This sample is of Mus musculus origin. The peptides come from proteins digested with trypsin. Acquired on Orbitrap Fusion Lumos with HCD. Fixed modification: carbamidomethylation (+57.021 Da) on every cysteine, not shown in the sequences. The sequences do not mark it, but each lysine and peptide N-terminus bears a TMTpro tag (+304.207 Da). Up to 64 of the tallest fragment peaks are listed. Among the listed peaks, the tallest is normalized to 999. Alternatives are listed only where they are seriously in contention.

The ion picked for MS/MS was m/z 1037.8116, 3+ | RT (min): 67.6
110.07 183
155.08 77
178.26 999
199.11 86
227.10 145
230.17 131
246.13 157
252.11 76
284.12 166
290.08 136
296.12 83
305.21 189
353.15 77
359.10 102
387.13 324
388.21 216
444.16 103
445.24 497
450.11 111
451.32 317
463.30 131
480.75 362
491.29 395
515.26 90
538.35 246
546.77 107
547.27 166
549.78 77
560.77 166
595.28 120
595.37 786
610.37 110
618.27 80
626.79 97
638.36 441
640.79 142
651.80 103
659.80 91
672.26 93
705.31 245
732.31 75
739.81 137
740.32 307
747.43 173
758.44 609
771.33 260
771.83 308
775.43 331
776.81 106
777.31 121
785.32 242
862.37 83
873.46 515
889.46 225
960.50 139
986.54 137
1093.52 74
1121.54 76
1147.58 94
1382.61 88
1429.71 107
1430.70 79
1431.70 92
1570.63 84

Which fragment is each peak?
451.32 is y1 +K, 538.35 is y2 +S, 595.37 is y3 +G, 758.44 is y4 +Y, 873.46 is y5 +D, 986.54 is y6 +I, 491.29 is b1 +W, 638.36 is b2 +F, 775.43 is b3 +H, 388.21 is b3^2, 889.46 is b4 +N, 445.24 is b4^2, 960.50 is b5 +A, 480.75 is b5^2, 560.77 is b6^2 +C, 640.79 is b7^2 +C, 705.31 is b8^2 +E, 785.32 is b9^2 +C, 776.81 is b9-NH3^2, 463.30 is a1, 610.37 is a2, 747.43 is a3, 155.08 is int(GP), 199.11 is int(PE-CO), 227.10 is int(PE), 252.11 is int(HN), 284.12 is int(GPE), 290.08 is int(CE), 387.13 is int(PEC), 444.16 is int(GPEC), 450.11 is int(CCE), 110.07 is immonium H, 305.21 is intact tag, 777.31 is b9-NH3^2 M+1

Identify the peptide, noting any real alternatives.
WFHNACCECIGPECIDYGSK (confident)

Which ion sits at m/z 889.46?
m/z 889.46 is b4: the first 4 residues (WFHN), charge 1+.

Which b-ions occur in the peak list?
b1, b2, b3, b4, b5, b6, b7, b8 and b9.

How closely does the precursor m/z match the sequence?
m/z calculated: 1037.8074. Resulting error: +4.0 ppm.

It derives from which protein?
Twisted gastrulation protein homolog 1 (Twsg1, Q9EP52), residues 194 to 213.